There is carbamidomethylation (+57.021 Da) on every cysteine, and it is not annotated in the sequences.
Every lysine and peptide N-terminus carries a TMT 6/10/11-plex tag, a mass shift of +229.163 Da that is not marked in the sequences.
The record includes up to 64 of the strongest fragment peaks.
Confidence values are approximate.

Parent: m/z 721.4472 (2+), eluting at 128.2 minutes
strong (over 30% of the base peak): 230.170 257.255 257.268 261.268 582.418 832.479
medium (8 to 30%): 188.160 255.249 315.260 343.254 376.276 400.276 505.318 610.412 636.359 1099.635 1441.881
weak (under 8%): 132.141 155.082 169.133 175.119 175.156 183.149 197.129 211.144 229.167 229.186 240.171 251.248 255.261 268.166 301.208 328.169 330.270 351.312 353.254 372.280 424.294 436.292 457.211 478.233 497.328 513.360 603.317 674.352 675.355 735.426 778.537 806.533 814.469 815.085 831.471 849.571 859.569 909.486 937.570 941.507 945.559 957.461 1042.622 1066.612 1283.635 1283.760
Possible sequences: {"IGPIPVMEK": "99%"}
Chemical formula: C61[13C]8H118N12[15N]2O16S
Monoisotopic mass: 1440.8780 Da
Precursor mass error: +1.3 ppm
Explained intensity: 50%
Bond coverage: 8 of 8
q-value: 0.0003
Order not fixed by the main ion series: none
Peak assignments: y1 376.28, y2 505.32, y3 636.36, y4 735.43, y5 832.48, y6 945.56, y7 1042.62, y8 1099.64, b1 343.25, b2 400.28, b3 497.33, b4 610.41, b6 806.53, b7 937.57, b8 1066.61, y5-H2O 814.47, a1 315.26, a2 372.28, a4 582.42, a6 778.54, precursor 1441.88, GPI internal 268.17, PVM internal 328.17, PVME internal 457.21, cleaved tag 230.17

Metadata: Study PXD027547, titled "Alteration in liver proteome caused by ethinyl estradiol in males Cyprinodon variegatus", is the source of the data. Sampled organism(s): Cyprinodon variegatus. Sample details: run type: fraction series; material: liver; sex: male; TMT mix: 5 ethinyl estradiol 100 ng/L pools and 5 solvent control (DMSO) pools; time: 7 days exposure. Proteolysis was carried out with trypsin. Tandem mass spectra were obtained on LTQ Orbitrap Elite.